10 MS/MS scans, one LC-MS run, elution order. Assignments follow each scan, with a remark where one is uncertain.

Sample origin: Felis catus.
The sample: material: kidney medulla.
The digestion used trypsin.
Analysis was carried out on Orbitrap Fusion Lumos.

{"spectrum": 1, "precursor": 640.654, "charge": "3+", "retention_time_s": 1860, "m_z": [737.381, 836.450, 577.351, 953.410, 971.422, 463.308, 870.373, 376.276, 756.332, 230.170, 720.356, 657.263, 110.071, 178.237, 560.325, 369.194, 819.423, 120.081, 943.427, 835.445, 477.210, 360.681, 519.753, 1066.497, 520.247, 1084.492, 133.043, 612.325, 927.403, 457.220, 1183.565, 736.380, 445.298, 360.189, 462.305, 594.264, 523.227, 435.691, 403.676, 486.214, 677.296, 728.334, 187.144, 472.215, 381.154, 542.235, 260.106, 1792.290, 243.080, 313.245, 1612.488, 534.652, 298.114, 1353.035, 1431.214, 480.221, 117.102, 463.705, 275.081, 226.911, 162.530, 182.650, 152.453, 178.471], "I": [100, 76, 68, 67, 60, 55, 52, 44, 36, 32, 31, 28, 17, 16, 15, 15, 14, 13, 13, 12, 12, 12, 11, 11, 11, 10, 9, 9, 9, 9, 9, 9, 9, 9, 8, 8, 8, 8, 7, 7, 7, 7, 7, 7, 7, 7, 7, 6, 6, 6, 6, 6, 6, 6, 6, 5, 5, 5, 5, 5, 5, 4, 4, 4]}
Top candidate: FEAHGDVNTIVC[Carbamidomethyl]NSK[TMT6plex]
How sure: 0.99
Mods: carbamidomethylation on C12 and a TMT 6/10/11-plex tag on K15
Intensity explained: 78%
Bond coverage: 10 of 14
Protein's organism: Felis catus
Measured neutral mass: 1918.940 Da
Order not fixed by the main ion series: F1-G5
Marked peaks:
immonium H 110.07
immonium F 120.08
immonium C(cam) 133.04
intact tag 230.17
int. VC[Carbamidomethyl] 260.11
int. C[Carbamidomethyl]N 275.08
y4-18(2+) 360.19
y4-17(2+) 360.68
y4(2+) 369.19
y1 376.28
int. AHGD 381.15
b8(2+) 435.69
y2-18 445.30
y2 463.31
b9-18(2+) 477.21
b9(2+) 486.21
b5 542.24
y3-17 560.33
y3 577.35
b6 657.26
y4-17 720.36
a7 728.33
y4 737.38
b7 756.33
y5-17 819.42
y5 836.45
b8 870.37
a9 943.43
b9-18 953.41
b9 971.42
b10-18 1066.50
b11 1183.57

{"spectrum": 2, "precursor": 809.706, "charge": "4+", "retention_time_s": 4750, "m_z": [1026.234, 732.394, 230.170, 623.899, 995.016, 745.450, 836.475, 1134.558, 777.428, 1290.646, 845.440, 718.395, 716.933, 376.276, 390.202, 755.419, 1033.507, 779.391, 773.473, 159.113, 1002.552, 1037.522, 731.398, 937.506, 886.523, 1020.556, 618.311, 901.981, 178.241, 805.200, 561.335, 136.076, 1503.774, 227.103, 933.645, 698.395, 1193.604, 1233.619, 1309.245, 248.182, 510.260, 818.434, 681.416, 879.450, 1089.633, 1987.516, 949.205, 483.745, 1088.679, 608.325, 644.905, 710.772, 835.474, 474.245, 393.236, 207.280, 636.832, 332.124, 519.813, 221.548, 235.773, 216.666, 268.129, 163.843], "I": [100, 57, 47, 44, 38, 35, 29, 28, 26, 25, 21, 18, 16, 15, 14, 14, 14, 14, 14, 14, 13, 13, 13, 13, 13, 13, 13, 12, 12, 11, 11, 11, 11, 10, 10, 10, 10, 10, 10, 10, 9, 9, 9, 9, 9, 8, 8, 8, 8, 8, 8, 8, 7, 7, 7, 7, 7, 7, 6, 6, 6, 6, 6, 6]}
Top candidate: [TMT6plex]-C[Carbamidomethyl]VEISC[Carbamidomethyl]QK[TMT6plex]PEIAN[Deamidated]GNAASLK[TMT6plex]K[TMT6plex] isolated at M+1
How sure: 0.90
Mods: a TMT 6/10/11-plex tag on the N-terminus, carbamidomethylation on C1, carbamidomethylation on C6, a TMT 6/10/11-plex tag on K8, deamidation on N13, a TMT 6/10/11-plex tag on K20 and a TMT 6/10/11-plex tag on K21
Intensity explained: 40%
Bond coverage: 11 of 20
Protein's organism: Felis catus
Measured neutral mass: 3234.795 Da (M+1 peak)
Order not fixed by the main ion series: V2-E3, C6-K8, P9-E10, G14-A17, S18-K20
Marked peaks:
intact tag 230.17
y1 376.28
b1 390.20
b3 618.31
y8(2+) 623.90
y9(2+) 681.42
y10(2+) 716.93
b4 731.40
b8(2+) 732.39
y11(2+) 773.47
prec-17(4+) 805.20
b5 818.43
y17(3+) 835.47
b10(2+) 845.44
y13(2+) 886.52
b11(2+) 901.98
y4 933.65
b12(2+) 937.51
y20(3+) 949.21
b13(2+) 995.02
y18(2+) 1309.25

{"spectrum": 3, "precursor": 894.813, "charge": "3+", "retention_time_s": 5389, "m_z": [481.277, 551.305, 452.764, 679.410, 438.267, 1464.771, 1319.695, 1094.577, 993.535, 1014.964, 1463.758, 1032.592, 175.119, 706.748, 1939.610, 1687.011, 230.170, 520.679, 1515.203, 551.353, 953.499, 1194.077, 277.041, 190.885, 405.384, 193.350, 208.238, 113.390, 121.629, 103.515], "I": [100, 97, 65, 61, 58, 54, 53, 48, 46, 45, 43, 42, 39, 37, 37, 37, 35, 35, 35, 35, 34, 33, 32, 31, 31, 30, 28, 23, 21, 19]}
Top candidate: [TMT6plex]-AHLQGPAGASVSGPQTSEAFAITVR isolated at M+1
How sure: 0.90
Mods: a TMT 6/10/11-plex tag on the N-terminus
Intensity explained: 60%
Bond coverage: 11 of 24
Protein's organism: Felis catus
Measured neutral mass: 2681.417 Da (M+1 peak)
Order not fixed by the main ion series: A1-H2, G5-A7, S10-V11, S12-G13, P14-Q15, S17-V24
Marked peaks:
y1 175.12
intact tag 230.17
b2 438.27
b7(2+) 452.76
b8(2+) 481.28
b10-18(2+) 551.31
b3 551.35
b4 679.41
y9 993.54
b9 1032.59
y10 1094.58
y12 1319.70
y14 1463.76
y14 M+1 1464.77

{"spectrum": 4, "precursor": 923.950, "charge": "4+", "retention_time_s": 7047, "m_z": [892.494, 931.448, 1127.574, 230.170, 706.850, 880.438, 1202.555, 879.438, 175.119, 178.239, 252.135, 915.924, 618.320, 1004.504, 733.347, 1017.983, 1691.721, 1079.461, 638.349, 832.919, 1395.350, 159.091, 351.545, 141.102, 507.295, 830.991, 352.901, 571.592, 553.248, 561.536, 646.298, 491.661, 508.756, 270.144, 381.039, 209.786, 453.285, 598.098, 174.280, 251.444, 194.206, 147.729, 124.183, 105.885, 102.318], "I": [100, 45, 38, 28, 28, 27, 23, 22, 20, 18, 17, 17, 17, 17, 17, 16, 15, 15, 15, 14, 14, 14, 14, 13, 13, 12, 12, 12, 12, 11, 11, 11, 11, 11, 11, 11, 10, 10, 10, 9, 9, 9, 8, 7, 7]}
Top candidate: [TMT6plex]-TGPPC[Carbamidomethyl]HPGPGPQPPGPSWPATFDPVPTDTPTGSR isolated at M+1
How sure: 0.60
Measured neutral mass: 3691.771 Da (M+1 peak)
Marked peaks:
immonium W 159.09
y1 175.12
intact tag 230.17
int. GPP 252.14
int. PAT 270.14
y6 618.32
b12(2+) 706.85
y7 733.35
b6 879.44
b6 M+1 880.44
y9 931.45
y11 1127.57

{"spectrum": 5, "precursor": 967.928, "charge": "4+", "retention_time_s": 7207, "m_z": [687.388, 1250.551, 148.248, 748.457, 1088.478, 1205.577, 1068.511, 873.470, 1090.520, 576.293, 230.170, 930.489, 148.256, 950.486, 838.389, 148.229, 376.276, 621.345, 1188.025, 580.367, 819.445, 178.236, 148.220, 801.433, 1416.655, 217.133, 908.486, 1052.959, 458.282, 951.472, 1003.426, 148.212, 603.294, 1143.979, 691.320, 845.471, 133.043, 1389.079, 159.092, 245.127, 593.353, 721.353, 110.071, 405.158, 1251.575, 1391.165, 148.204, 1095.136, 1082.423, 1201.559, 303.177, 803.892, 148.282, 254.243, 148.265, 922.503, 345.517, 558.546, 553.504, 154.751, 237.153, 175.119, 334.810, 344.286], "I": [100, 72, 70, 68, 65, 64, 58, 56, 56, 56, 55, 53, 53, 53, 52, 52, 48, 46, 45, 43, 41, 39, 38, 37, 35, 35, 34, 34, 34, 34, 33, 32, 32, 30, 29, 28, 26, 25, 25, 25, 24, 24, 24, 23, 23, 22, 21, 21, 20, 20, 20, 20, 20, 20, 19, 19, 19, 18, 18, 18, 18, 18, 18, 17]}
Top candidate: [TMT6plex]-LQ[Deamidated]SGAWGC[Carbamidomethyl]C[Carbamidomethyl]PFAQAVC[Carbamidomethyl]C[Carbamidomethyl]EDHVHC[Carbamidomethyl]C[Carbamidomethyl]PAGFK[TMT6plex]
How sure: 0.90
Mods: a TMT 6/10/11-plex tag on the N-terminus, deamidation on Q2, carbamidomethylation on C8, carbamidomethylation on C9, carbamidomethylation on C16, carbamidomethylation on C17, carbamidomethylation on C23, carbamidomethylation on C24 and a TMT 6/10/11-plex tag on K29
Intensity explained: 50%
Bond coverage: 16 of 28
Protein's organism: Felis catus
Measured neutral mass: 3867.683 Da
Order not fixed by the main ion series: L1-A5, P10-F11, A12-Q13, C16-D19, H20-V21, P25-A26, G27-F28
Marked peaks:
immonium H 110.07
immonium C(cam) 133.04
immonium W 159.09
int. PF-28 217.13
intact tag 230.17
int. PF 245.13
y1 376.28
int. C[Carbamidomethyl]PF 405.16
y3 580.37
y8(2+) 603.29
b5 687.39
y10(2+) 721.35
y5 748.46
a6 845.47
b6 873.47
y6 908.49
b7 930.49
y14(2+) 1003.43
y15(2+) 1052.96
y7 1068.51
y16(2+) 1088.48
b8 1090.52
y17-17(2+) 1143.98
y18(2+) 1188.03
y8 1205.58
b9 1250.55

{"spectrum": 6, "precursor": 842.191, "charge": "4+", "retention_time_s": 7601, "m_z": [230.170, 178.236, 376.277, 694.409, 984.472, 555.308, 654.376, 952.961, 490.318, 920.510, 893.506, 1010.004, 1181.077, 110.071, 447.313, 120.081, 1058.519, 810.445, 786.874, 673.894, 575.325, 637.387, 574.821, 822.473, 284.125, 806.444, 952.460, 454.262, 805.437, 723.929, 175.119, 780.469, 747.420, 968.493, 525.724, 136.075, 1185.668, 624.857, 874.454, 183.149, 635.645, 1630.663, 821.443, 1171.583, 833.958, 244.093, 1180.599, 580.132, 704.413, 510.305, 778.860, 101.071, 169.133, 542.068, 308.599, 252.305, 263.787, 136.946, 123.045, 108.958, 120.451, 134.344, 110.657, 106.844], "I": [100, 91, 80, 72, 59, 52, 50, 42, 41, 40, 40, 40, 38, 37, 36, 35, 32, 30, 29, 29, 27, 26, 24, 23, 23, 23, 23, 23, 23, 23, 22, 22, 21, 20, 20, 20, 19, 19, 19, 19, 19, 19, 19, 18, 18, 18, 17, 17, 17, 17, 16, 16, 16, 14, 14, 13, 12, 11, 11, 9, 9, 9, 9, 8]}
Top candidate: [TMT6plex]-STHVPVGEDQVQHMELVQDLAQGFNK[TMT6plex] isolated at M+1
How sure: 0.90
Mods: a TMT 6/10/11-plex tag on the N-terminus and a TMT 6/10/11-plex tag on K26
Intensity explained: 41%
Bond coverage: 10 of 25
Protein's organism: Felis catus
Measured neutral mass: 3364.735 Da (M+1 peak)
Order not fixed by the main ion series: S1-H3, P5-G7, E8-E15, L16-L20
Marked peaks:
immonium Q 101.07
immonium H 110.07
immonium F 120.08
intact tag 230.17
y1 376.28
b7(2+) 454.26
y2 490.32
b3 555.31
y3 637.39
b4 654.38
y4 694.41
y5-17 805.44
y5-17 M+1 806.44
y5 822.47
y6 893.51
b15(2+) 952.46
b15(2+) M+1 952.96
b19-17(2+) 1171.58

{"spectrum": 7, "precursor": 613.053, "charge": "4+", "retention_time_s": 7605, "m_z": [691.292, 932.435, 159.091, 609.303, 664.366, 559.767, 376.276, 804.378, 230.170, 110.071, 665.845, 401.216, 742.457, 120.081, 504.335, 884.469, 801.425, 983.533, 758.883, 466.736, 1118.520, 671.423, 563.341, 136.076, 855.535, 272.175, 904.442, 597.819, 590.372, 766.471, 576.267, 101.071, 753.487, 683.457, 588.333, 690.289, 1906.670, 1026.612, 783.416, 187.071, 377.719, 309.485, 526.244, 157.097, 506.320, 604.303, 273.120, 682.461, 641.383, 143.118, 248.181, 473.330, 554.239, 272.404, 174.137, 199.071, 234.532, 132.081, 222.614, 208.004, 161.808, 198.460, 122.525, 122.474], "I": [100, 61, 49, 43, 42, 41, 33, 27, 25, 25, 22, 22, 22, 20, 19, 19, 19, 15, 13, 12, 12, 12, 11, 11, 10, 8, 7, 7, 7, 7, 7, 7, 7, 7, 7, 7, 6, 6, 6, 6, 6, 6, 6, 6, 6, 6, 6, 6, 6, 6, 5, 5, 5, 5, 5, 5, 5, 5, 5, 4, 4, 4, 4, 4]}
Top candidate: [TMT6plex]-C[Carbamidomethyl]GEDLQWLVGEMHC[Carbamidomethyl]QK[TMT6plex] isolated at M+1
How sure: 0.99
Mods: a TMT 6/10/11-plex tag on the N-terminus, carbamidomethylation on C1, carbamidomethylation on C14 and a TMT 6/10/11-plex tag on K16
Intensity explained: 66%
Bond coverage: 12 of 15
Protein's organism: Felis catus
Measured neutral mass: 2448.183 Da (M+1 peak)
Order not fixed by the main ion series: C1-E3, G10-E11
Marked peaks:
immonium Q 101.07
immonium H 110.07
int. VG 157.10
immonium W 159.09
int. GE 187.07
intact tag 230.17
y1 376.28
y4(2+) 401.22
y5(2+) 466.74
y2 504.34
y7(2+) 559.77
b3 576.27
y8(2+) 609.30
y3 664.37
y9(2+) 665.85
b4 691.29
y10(2+) 758.88
y4-18 783.42
y4 801.43
b5 804.38
a6 904.44
b6 932.44
b7 1118.52

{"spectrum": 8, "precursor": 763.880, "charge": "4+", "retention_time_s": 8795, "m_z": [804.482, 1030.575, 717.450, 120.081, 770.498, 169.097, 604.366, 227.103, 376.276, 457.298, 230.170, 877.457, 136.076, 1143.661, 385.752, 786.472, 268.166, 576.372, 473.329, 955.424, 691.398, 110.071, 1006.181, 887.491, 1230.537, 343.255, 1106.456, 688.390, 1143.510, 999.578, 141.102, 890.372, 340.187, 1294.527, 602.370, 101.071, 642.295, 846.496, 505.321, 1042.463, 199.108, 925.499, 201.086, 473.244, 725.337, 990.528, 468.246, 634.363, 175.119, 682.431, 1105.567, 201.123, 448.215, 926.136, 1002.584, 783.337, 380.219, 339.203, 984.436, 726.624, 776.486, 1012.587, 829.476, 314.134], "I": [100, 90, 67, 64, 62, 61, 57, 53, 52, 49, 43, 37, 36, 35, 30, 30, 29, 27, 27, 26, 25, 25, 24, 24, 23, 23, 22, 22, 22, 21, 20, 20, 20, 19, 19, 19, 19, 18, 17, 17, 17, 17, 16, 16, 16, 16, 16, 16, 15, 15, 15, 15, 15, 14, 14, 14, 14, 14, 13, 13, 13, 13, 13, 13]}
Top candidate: [TMT6plex]-LNFLSPELPAVAEFSTSETM[Oxidation]GHSADR isolated at M+1
How sure: 0.99
Mods: a TMT 6/10/11-plex tag on the N-terminus and oxidation on M20
Intensity explained: 53%
Bond coverage: 13 of 25
Protein's organism: Felis catus
Measured neutral mass: 3051.491 Da (M+1 peak)
Order not fixed by the main ion series: P6-E7, P9-F14, S15-T16, S17-E18, T19-M20, G21-H22, S23-D25
Marked peaks:
immonium H 110.07
immonium F 120.08
y1 175.12
intact tag 230.17
int. PAV 268.17
int. SPE 314.13
int. PAVA 339.20
int. PEL 340.19
b1 343.26
y4 448.22
b2 457.30
int. PAVAE 468.25
a3 576.37
b3 604.37
y6 642.30
b4 717.45
y7-64 725.34
a5 776.49
b5-18 786.47
b5 804.48
y8 890.37
y9-64 955.42
a7 1002.58
b7 1030.58
y10 1106.46
y11-64 1143.51
b8 1143.66
y12-64 1230.54
y12 1294.53

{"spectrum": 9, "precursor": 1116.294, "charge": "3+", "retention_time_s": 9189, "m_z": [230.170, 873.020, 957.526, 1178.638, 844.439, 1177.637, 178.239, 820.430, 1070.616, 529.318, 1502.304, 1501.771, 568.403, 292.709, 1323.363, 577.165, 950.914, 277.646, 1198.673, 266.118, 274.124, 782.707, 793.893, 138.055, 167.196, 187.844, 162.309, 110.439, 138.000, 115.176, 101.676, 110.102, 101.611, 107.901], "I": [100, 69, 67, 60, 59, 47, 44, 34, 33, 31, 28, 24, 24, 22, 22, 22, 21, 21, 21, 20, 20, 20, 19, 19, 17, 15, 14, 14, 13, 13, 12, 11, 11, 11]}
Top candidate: [TMT6plex]-IGEWELIQESSVPLK[TMT6plex]PLFGPGYTGIR isolated at M+2
How sure: 0.90
Mods: a TMT 6/10/11-plex tag on the N-terminus and a TMT 6/10/11-plex tag on K15
Intensity explained: 58%
Bond coverage: 9 of 25
Protein's organism: Felis catus
Measured neutral mass: 3345.860 Da (M+2 peak)
Order not fixed by the main ion series: I1-E3, W4-E5, E9-S11, P13-K15, P16-F18, G19-R26
Marked peaks:
intact tag 230.17
b3 529.32
int. PLK[TMT6plex] 568.40
y8 820.43
b5 844.44
y14(2+) 873.02
b6 957.53
b7 1070.62
y11 1177.64
y11 M+1 1178.64
b8 1198.67
b11 1501.77

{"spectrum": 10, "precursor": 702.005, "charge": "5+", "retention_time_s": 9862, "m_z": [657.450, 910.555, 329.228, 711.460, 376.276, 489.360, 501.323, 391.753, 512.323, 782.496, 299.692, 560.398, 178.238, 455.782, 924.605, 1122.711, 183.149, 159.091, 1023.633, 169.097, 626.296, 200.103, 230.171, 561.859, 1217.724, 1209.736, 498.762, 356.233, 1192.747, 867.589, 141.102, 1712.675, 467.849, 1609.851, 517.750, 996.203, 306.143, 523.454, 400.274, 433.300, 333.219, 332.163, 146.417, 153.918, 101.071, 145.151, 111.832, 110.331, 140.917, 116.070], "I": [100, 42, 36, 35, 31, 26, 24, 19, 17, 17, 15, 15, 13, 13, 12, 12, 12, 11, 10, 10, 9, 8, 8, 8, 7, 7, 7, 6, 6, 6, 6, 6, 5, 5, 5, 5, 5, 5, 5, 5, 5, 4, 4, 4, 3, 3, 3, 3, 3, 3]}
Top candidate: [TMT6plex]-GLTPLAQIVSWSQVGVEPSIMGTGPIPAIK[TMT6plex] isolated at M+1
How sure: 0.90
Mods: a TMT 6/10/11-plex tag on the N-terminus and a TMT 6/10/11-plex tag on K30
Intensity explained: 68%
Bond coverage: 14 of 29
Protein's organism: Felis catus
Measured neutral mass: 3504.989 Da (M+1 peak)
Order not fixed by the main ion series: G1-L2, P4-L5, W11-T23, P25-I26
Marked peaks:
immonium Q 101.07
int. PA-28 141.10
immonium W 159.09
int. PA 169.10
int. AQ 200.10
intact tag 230.17
y4(2+) 329.23
int. SIM 332.16
y1 376.28
b2 400.27
y2 489.36
b3 501.32
y3 560.40
y4 657.45
b5 711.46
b6 782.50
y6 867.59
b7 910.56
y7 924.61
b8 1023.63
b9 1122.71
b10 1209.74